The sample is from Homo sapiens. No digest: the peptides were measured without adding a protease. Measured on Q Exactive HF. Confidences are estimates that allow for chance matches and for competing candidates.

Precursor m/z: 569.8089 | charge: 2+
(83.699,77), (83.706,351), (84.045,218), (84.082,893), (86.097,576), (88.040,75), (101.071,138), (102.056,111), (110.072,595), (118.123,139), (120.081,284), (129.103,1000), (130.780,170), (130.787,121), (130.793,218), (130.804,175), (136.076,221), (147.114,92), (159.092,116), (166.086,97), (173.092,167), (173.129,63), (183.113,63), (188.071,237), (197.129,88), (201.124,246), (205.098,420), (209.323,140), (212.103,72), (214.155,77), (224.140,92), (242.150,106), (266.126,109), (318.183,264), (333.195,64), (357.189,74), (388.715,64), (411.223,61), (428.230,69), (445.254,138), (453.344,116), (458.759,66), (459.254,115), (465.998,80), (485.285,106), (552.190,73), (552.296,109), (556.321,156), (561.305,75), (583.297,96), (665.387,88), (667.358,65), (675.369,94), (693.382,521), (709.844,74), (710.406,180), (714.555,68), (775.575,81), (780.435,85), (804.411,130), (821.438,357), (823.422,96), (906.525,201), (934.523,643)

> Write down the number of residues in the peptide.
It contains 9 residues.

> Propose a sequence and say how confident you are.
EARKAHQLW
P(correct): 99%

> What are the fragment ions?
84.082 is imm K-NH3; 934.523 is b(8)+; 110.072 is imm H; 86.097 is imm L/I; 693.382 is b(6)+; 205.098 is y(1)+; 821.438 is b(7)+; 318.183 is y(2)+; 84.045 is imm E-H2O; 906.525 is a(8)+; 173.092 is a(2)+; 556.321 is b(5)+; 101.071 is imm Q; 804.411 is b(7)-NH3+; 159.092 is imm W; 459.254 is b(8)-NH3++; 102.056 is a(1)+; 485.285 is b(4)+; 583.297 is y(4)+; 675.369 is b(6)-H2O+; 665.387 is a(6)+; 357.189 is b(3)+; 428.230 is y(3)-H2O+; 458.759 is b(8)-H2O++; 411.223 is b(7)++

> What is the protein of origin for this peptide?
MICOS complex subunit MIC60 (IMMT, Q16891), residues 562 to 570.

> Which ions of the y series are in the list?
y1, y2 and y4.

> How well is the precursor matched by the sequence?
Calculated m/z 569.8094 implies an error of -0.9 ppm.